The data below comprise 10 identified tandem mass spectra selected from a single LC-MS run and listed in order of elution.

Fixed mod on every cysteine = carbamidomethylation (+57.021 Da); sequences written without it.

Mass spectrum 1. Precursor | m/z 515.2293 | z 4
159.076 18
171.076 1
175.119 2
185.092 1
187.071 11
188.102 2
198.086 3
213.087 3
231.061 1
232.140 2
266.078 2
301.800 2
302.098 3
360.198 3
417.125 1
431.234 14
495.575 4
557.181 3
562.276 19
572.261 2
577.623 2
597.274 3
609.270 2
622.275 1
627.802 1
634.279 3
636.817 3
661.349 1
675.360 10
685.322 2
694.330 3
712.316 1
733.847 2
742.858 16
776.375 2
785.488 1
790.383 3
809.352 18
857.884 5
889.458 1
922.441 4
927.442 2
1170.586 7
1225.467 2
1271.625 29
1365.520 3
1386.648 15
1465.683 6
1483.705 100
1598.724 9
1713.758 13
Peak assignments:
175.119	y1
232.140	y2
360.198	y3
431.234	y4
562.276	y5
675.360	y6
790.383	y7
927.442	y8
1170.586	y10
1271.625	y11
1386.648	y12
1483.705	y13
1598.724	y14
1713.758	y15
159.076	b2
627.802	y11-NH3^2+
685.322	y12-NH3^2+
1465.683	y13-H2O
733.847	y13-NH3^2+
198.086	b3-H2O
557.181	b6-H2O
1365.520	b13-H2O
188.102	a3
185.092	int(DP-CO)
187.071	int(GE)
213.087	int(DP)
231.061	int(DD)
302.098	int(GED)
417.125	int(GEDD)
694.330	int(PDTSRH)
ID: GTGEDDPDTSRHDIMAQGR (99%)

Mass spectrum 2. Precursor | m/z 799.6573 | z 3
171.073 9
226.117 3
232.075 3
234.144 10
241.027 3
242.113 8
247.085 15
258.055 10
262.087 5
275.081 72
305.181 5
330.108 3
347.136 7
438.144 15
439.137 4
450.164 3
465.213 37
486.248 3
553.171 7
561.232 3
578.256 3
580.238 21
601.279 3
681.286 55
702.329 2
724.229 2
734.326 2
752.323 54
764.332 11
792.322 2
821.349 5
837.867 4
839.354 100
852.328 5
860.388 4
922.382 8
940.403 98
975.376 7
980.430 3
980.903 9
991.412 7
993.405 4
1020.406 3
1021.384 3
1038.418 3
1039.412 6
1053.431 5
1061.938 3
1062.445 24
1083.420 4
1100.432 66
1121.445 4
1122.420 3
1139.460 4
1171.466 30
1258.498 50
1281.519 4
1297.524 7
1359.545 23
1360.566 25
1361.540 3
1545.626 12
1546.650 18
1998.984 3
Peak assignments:
234.144	y2
305.181	y3
465.213	y4
580.238	y5
681.286	y6
752.323	y7
839.354	y8
940.403	y9
1100.432	y10
1171.466	y11
1258.498	y12
1359.545	y13
1545.626	y14
1061.938	y19^2+
275.081	b2
438.144	b3
553.171	b4
724.229	b6
852.328	b7
1038.418	b8
1139.460	b9
1297.524	b11
821.349	y8-H2O
922.382	y9-H2O
1053.431	y19-NH3^2+
258.055	b2-NH3
1020.406	b8-H2O
1021.384	b8-NH3
1121.445	b9-H2O
1122.420	b9-NH3
561.232	b9-H2O^2+
247.085	a2
232.075	int(AC)
262.087	int(CT)
450.164	int(YDGN)
486.248	int(GNKW)
ID: NCYDGNKWTSACTSATDCASK (99%)

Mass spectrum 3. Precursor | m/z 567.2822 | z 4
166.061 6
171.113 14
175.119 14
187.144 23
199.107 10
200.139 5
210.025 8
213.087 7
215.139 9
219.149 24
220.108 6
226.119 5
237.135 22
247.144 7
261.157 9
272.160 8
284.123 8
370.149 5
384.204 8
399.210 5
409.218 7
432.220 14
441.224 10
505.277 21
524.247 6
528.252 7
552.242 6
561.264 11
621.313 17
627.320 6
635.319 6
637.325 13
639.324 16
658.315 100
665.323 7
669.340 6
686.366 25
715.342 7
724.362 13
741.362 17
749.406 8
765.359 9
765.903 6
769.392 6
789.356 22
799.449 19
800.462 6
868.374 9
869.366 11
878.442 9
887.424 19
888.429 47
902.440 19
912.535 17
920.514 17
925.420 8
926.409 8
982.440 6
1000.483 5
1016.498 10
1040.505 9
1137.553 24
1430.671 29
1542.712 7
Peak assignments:
261.157	y2
505.277	y4
765.359	y6
878.442	y7
715.342	y12^2+
237.135	b2
384.204	b3
441.224	b4
639.324	b6
621.313	b6-H2O
552.242	int(PSTEH)
665.323	int(PSTEHL)
ID: VHFGPTPTPSTEHLMEPFNK (90%)
Probable second peptide in the scan: KAMLNQILMPEAADR, charge 3, m/z 567.63; its peaks: y1 175.119, b2 200.139, y4 432.220, y5 561.264, y6 658.315, b6 686.366, y7 789.356, b7 799.449, y8 902.440, b8 912.535

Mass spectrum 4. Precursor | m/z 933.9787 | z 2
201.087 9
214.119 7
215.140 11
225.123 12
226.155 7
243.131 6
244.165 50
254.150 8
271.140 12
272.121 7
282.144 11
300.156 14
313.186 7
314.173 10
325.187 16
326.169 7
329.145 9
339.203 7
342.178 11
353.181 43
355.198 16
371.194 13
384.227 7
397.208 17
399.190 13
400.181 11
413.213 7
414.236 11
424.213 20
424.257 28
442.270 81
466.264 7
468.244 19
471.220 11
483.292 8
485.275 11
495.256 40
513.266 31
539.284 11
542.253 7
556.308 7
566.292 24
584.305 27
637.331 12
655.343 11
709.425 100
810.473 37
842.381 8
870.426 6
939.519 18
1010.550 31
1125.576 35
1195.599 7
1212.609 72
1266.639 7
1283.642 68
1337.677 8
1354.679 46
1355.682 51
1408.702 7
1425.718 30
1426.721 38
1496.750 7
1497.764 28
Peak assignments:
244.165	y2
442.270	y4
709.425	y7
810.473	y8
939.519	y9
1010.550	y10
1125.576	y11
1212.609	y12
1283.642	y13
1354.679	y14
1425.718	y15
1496.750	y16
243.131	b2
300.156	b3
371.194	b4
513.266	b6
584.305	b7
655.343	b8
226.155	y2-H2O
424.257	y4-H2O
1195.599	y12-NH3
1266.639	y13-NH3
1337.677	y14-NH3
1408.702	y15-NH3
225.123	b2-H2O
282.144	b3-H2O
353.181	b4-H2O
424.213	b5-H2O
495.256	b6-H2O
566.292	b7-H2O
637.331	b8-H2O
215.140	a2
485.275	a6
556.308	a7
201.087	int(AE)
214.119	int(AAA)
271.140	int(GAAA)
313.186	int(LGAA)
466.264	int(PGIPT)
1355.682	y14 isotope
1426.721	y15 isotope
ID: ELGAAAAASDAETPGIPTPK (99%)

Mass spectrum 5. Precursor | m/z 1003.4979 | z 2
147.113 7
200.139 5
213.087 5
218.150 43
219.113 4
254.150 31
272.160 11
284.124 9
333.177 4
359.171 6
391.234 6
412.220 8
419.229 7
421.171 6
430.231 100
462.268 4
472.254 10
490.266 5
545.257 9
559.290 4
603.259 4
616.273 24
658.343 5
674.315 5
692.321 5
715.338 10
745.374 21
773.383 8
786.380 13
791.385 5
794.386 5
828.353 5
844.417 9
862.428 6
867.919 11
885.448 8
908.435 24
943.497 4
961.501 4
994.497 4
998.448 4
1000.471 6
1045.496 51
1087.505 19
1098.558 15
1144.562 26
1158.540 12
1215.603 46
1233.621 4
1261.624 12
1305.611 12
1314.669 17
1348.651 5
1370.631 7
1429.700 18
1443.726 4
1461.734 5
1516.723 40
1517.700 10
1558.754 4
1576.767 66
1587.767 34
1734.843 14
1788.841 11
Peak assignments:
147.113	y1
218.150	y2
333.177	y3
430.231	y4
545.257	y5
658.343	y6
745.374	y7
908.435	y8
1045.496	y9
1144.562	y10
1215.603	y11
1314.669	y12
1429.700	y13
1516.723	y14
1587.767	y15
794.386	y15^2+
1734.843	y16
867.919	y16^2+
272.160	b3
419.229	b4
490.266	b5
692.321	b7
791.385	b8
862.428	b9
961.501	b10
1098.558	b11
1261.624	b12
1348.651	b13
1461.734	b14
1576.767	b15
1788.841	b17
200.139	y2-H2O
412.220	y4-H2O
254.150	b3-H2O
472.254	b5-H2O
559.290	b6-H2O
674.315	b7-H2O
773.383	b8-H2O
844.417	b9-H2O
943.497	b10-H2O
1443.726	b14-H2O
1558.754	b15-H2O
391.234	a4
462.268	a5
1233.621	a12
994.497	parent-H2O^2+
213.087	int(DP)
219.113	int(FA)
284.124	int(PDA)
421.171	int(FASD)
ID: GTIFASDVAVHYSLDPDAK (99%)

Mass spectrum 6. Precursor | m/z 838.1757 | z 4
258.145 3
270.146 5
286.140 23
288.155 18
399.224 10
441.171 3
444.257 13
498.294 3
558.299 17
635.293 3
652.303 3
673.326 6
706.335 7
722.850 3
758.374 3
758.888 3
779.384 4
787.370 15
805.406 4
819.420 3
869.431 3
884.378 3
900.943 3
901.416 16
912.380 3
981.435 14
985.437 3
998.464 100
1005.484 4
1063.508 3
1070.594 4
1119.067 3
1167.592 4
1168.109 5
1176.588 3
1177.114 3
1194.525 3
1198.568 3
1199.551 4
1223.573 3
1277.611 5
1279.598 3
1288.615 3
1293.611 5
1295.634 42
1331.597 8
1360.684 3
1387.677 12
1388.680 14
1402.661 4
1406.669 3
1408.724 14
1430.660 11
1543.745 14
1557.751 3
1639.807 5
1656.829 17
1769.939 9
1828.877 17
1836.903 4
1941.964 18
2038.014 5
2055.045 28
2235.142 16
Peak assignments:
444.257	y4
558.299	y5
673.326	y6
787.370	y7
901.416	y8
998.464	y9
1198.568	y11
1295.634	y12
1408.724	y13
1639.807	y29^2+
286.140	b3
399.224	b4
498.294	b5
985.437	b9
1828.877	b16
1941.964	b17
2055.045	b18
884.378	y8-NH3
981.435	y9-NH3
1277.611	y12-H2O
1360.684	y24-NH3^2+
2038.014	b18-NH3
2235.142	b20-H2O
1168.109	b21-NH3^2+
1387.677	b25-H2O^2+
258.145	a3
270.146	int(PAT)
441.171	int(PNND)
ID: ADVLVDENEPPRELNHILPTVPNNDNPATR (99%)

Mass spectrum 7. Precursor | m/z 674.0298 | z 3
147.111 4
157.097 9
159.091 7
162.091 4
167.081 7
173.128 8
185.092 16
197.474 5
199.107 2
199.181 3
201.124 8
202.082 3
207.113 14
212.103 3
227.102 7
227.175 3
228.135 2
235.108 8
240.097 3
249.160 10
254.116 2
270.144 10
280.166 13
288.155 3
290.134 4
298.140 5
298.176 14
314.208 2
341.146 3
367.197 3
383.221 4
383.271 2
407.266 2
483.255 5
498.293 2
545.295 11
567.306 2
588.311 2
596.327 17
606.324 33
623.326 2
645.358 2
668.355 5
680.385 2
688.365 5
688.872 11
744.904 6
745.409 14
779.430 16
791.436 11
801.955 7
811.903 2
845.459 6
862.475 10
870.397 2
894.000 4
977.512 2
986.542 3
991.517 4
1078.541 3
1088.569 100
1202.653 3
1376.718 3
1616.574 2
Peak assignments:
147.111	y1
606.324	y6
791.436	y8
862.475	y9
991.517	y10
1088.569	y11
688.365	y14^2+
744.904	y15^2+
235.108	b2
645.358	b6
201.124	y2-NH3
288.155	y3-NH3
588.311	y6-H2O
207.113	a2
668.355	parent-NH3^3+
157.097	int(SP-CO)
167.081	int(SP-H2O)
185.092	int(SP)
199.107	int(PE-CO)
199.181	int(IL-CO)
227.102	int(PE)
227.175	int(IL)
280.166	int(PSI-H2O)
298.140	int(PEA)
298.176	int(PSI)
314.208	int(SIL)
483.255	int(PEAGK)
498.293	int(PSILS)
ID: FSPSILSSLPEAGKPGFSAK (90%)

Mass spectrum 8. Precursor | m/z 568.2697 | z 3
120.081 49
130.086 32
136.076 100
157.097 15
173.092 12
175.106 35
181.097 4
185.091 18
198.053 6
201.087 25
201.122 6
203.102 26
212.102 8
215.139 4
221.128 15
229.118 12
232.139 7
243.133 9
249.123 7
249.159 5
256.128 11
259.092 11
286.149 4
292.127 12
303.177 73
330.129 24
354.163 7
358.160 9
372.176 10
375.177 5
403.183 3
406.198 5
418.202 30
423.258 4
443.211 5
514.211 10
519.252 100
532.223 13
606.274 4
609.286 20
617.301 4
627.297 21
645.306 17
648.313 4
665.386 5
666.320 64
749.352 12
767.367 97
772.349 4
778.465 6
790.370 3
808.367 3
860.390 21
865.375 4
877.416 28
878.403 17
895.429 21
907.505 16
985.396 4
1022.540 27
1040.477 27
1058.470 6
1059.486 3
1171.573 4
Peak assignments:
232.139	y2
303.177	y3
418.202	y4
519.252	y5
666.320	y6
767.367	y7
895.429	y8
1171.573	y10
203.102	b2
403.183	b4
532.223	b5
645.306	b6
808.367	b7
286.149	y3-NH3
648.313	y6-H2O
749.352	y7-H2O
375.177	y7-H2O^2+
877.416	y8-H2O
878.403	y8-NH3
1040.477	y9-H2O
185.091	b2-H2O
256.128	b3-H2O
514.211	b5-H2O
627.297	b6-H2O
790.370	b7-H2O
175.106	a2
173.092	int(TA)
201.087	int(AE)
215.139	int(EL-CO)
221.128	int(TF-CO)
243.133	int(EL)
249.123	int(TF)
259.092	int(EE)
292.127	int(YQ)
330.129	int(AEE)
354.163	int(EEL-H2O)
372.176	int(EEL)
406.198	int(ELY)
443.211	int(AEEL)
120.081	imm(F)
136.076	imm(Y)
ID: TTAEELYQTFTDAGR (99%)

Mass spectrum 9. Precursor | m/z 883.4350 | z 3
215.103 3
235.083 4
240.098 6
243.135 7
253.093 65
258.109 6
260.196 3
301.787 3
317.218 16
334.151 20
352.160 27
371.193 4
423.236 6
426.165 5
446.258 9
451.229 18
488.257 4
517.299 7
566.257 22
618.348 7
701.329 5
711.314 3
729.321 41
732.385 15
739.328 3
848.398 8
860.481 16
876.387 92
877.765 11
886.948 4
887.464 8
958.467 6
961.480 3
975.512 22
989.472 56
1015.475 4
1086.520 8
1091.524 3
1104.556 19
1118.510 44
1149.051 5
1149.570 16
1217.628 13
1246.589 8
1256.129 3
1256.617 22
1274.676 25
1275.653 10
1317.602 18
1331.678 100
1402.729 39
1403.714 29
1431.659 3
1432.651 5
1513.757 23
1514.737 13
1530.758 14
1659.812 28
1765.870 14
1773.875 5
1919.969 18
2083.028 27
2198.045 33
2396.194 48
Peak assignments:
260.196	y2
317.218	y3
446.258	y4
517.299	y5
618.348	y6
732.385	y7
860.481	y8
975.512	y9
488.257	y9^2+
1104.556	y10
1217.628	y11
1274.676	y12
1331.678	y13
1402.729	y14
1530.758	y15
1659.812	y16
886.948	y17^2+
1919.969	y18
2083.028	y19
2198.045	y20
1149.051	y21^2+
2396.194	y22
1256.129	y23^2+
253.093	b2
352.160	b3
451.229	b4
566.257	b5
729.321	b6
876.387	b7
989.472	b8
1118.510	b9
1246.589	b10
1317.602	b11
1431.659	b13
958.467	y9-NH3
1513.757	y15-NH3
235.083	b2-H2O
334.151	b3-H2O
711.314	b6-H2O
423.236	a4
848.398	a7
961.480	a8
877.765	parent-NH3^3+
215.103	int(DV)
240.098	int(EQ-H2O)
243.135	int(LE)
258.109	int(EQ)
371.193	int(LEQ)
426.165	int(DYF)
1432.651	b13 isotope
ID: HDVVDYFLEQAGGLEDKNTAEGLK (99%)

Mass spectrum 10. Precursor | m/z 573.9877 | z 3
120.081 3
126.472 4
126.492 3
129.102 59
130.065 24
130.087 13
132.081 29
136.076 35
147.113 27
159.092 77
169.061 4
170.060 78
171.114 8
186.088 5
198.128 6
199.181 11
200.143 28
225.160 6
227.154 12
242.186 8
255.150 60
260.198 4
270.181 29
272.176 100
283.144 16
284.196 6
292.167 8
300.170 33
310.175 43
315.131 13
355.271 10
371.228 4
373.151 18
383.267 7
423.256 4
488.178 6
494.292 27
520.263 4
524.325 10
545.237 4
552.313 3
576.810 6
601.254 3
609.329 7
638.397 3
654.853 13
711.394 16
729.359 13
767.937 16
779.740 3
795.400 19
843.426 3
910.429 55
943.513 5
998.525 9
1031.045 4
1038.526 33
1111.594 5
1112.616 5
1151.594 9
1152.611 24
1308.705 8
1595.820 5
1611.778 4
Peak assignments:
147.113	y1
310.175	y2
423.256	y3
494.292	y4
609.329	y5
795.400	y6
910.429	y7
1038.526	y8
1151.594	y9
300.170	b2
129.102	y1-H2O
130.087	y1-NH3
292.167	y2-H2O
272.176	a2
171.114	int(IG)
242.186	int(IK)
270.181	int(IGV)
284.196	int(LIG)
373.151	int(WDA)
383.267	int(LIGV)
488.178	int(DWDA)
545.237	int(KDWD)
136.076	imm(Y)
159.092	imm(W)
ID: WLIGVIKDWDALYK (99%)

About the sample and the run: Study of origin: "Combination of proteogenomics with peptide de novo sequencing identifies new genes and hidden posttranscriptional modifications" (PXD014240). The sample was prepared from Sordaria macrospora. Sample details: strain: R19027 (wild type); genotype: wild type; genome: PRJNA391581; material: mycelium; time: 7 days; medium: BMM liquid medium; method: trypsin digestion, pH 8. Digestion protease: trypsin.